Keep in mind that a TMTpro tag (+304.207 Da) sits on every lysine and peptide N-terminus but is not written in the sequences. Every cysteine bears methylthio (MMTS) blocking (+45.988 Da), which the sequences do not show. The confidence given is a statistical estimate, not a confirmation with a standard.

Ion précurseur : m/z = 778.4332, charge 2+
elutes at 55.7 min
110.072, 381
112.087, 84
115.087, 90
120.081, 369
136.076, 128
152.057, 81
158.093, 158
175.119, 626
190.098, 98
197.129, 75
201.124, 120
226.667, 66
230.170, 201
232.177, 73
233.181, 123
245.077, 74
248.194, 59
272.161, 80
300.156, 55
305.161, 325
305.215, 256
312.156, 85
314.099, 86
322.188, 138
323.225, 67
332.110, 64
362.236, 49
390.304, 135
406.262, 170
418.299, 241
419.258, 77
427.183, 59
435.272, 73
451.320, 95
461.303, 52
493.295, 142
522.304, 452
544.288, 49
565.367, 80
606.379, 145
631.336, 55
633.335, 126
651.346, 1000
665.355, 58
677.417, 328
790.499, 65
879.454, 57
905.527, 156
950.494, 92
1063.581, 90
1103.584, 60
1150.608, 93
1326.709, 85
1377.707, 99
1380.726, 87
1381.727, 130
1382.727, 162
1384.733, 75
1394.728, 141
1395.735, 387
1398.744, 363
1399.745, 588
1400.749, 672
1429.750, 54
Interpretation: TSLALDESLFR
P(correct): 99%
Molecular formula: C63[13C]7H115N15[15N]2O22
Calculated monoisotopic mass: 1554.8578 Da
Precursor mass error: -3.8 ppm
Share of listed intensity explained: 51%
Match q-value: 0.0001
Measured neutral mass: 1554.852 Da
Assignments: 112.09 immonium R-NH3 | 120.08 immonium F | 158.09 y1-NH3 | 175.12 y1 | 201.12 internal SL | 245.08 internal DE | 272.16 internal SLA | 300.16 internal ALD | 305.16 y2-NH3 | 305.22 tag ion | 314.10 internal DES-H2O | 322.19 y2 | 332.11 internal DES | 406.26 b1 | 435.27 y3 | 493.30 b2 | 522.30 y4 | 606.38 b3 | 633.34 y5-H2O | 651.35 y5 | 677.42 b4 | 790.50 b5 | 879.45 y7 | 905.53 b6 | 950.49 y8 | 1063.58 y9 | 1103.58 b8-H2O | 1150.61 y10

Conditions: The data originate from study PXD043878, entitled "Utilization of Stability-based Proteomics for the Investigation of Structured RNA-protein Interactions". The sample was taken from Homo sapiens. Sample details: strain: LNCaP; material: nuclear lysate. Enzyme: trypsin. How were the spectra acquired? On Orbitrap Exploris 480, using HCD.